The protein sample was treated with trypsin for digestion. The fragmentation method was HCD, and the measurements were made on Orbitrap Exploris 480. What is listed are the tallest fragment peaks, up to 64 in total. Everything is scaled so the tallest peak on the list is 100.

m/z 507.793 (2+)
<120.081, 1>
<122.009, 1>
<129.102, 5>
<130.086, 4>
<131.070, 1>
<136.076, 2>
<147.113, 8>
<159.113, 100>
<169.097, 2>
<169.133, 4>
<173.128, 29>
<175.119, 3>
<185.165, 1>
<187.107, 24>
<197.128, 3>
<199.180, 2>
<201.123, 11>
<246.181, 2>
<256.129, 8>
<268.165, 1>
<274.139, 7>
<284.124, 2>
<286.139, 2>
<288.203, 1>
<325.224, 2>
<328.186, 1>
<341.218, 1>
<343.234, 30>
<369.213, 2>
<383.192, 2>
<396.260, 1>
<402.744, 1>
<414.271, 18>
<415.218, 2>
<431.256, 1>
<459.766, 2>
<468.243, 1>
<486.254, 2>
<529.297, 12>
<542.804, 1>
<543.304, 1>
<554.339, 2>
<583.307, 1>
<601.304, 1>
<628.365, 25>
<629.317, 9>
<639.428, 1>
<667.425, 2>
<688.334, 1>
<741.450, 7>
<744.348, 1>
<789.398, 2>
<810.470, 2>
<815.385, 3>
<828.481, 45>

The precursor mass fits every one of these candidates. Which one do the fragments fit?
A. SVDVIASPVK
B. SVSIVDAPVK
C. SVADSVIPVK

Option: B; peptide: SVSIVDAPVK. b and y ions matched to peaks: 5 for A, 10 for B and 5 for C.

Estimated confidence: 99%
Annotated peaks: 159.113 = a2+ | 828.481 = y8+ | 343.234 = y3+ | 173.128 = int(SI-CO) | 628.365 = y6+ | 187.107 = b2+ | 414.271 = y4+ | 529.297 = y5+ | 201.123 = int(SI) | 256.129 = b3-H2O+ | 147.113 = y1+ | 741.450 = y7+ | 274.139 = b3+ | 129.102 = y1-H2O+ | 169.133 = int(PV-CO) | 130.086 = y1-NH3+ | 197.128 = int(PV) | 415.218 = int(SIVD) | 383.192 = int(VDAP) | 246.181 = y2+ | 284.124 = int(DAP) | 369.213 = b4-H2O+ | 169.097 = b2-H2O+ | 286.139 = int(VDA) | 325.224 = y3-H2O+ | 810.470 = y8-H2O+ | 268.165 = int(APV) | 396.260 = y4-H2O+ | 583.307 = b6-H2O+ | 328.186 = int(IVD)